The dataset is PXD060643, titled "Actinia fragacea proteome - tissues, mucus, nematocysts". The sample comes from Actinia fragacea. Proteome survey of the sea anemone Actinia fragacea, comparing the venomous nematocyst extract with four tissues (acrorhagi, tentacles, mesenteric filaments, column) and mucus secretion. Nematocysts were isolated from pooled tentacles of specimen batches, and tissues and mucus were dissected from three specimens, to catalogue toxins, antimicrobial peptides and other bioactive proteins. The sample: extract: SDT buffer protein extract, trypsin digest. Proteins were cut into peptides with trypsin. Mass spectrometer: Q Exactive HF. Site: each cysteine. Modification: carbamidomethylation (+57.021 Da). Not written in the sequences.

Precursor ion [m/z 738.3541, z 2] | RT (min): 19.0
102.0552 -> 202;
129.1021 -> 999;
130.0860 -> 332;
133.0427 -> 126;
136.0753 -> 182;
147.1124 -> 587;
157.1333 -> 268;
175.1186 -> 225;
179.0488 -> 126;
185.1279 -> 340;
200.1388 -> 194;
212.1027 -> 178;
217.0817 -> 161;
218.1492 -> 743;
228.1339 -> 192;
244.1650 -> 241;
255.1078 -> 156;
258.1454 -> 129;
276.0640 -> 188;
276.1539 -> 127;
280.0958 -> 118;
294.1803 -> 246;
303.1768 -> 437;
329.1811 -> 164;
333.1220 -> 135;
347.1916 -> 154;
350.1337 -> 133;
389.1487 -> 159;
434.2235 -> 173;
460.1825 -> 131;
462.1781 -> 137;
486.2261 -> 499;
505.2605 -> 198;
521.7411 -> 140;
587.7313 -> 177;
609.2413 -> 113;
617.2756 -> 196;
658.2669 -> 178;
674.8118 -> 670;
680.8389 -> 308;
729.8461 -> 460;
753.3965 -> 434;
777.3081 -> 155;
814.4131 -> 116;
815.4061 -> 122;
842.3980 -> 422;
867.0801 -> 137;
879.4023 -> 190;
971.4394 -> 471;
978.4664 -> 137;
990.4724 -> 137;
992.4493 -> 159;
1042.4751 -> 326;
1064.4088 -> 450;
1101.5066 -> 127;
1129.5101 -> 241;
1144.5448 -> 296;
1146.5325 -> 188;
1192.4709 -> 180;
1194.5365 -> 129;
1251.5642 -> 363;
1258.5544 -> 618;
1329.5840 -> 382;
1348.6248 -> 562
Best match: DRVDENIEASEAK
Confidence: high
Close rivals: nothing close
Modifications: none; Chemical formula: C59H98N18O26; Monoisotopic mass: 1474.6900 Da; Precursor error: +2.5 ppm; Matched intensity: 46%; Cleavages seen: 8 of 12; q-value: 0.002; Source protein: Major antigen-like (LOC116302483, A0A6P8IMP2); Position in protein: 2950-2962; Measured neutral mass: 1474.694 Da; Order taken from the database: R2-D4, E5-I7
Peak assignments:
m/z 147.1124: y1 +K
m/z 218.1492: y2 +A
m/z 347.1916: y3 +E
m/z 434.2235: y4 +S
m/z 505.2605: y5 +A
m/z 990.4724: y9
m/z 680.8389: y12^2+ +RVD
m/z 486.2261: b4
m/z 842.3980: b7 +ENI
m/z 971.4394: b8 +E
m/z 1042.4751: b9 +A
m/z 521.7411: b9^2+
m/z 1129.5101: b10 +S
m/z 1258.5544: b11 +E
m/z 1329.5840: b12 +A
m/z 129.1021: y1-18
m/z 130.0860: y1-17
m/z 200.1388: y2-18
m/z 329.1811: y3-18
m/z 617.2756: y6-17
m/z 255.1078: b2-17
m/z 1101.5066: a10
m/z 102.0552: immonium E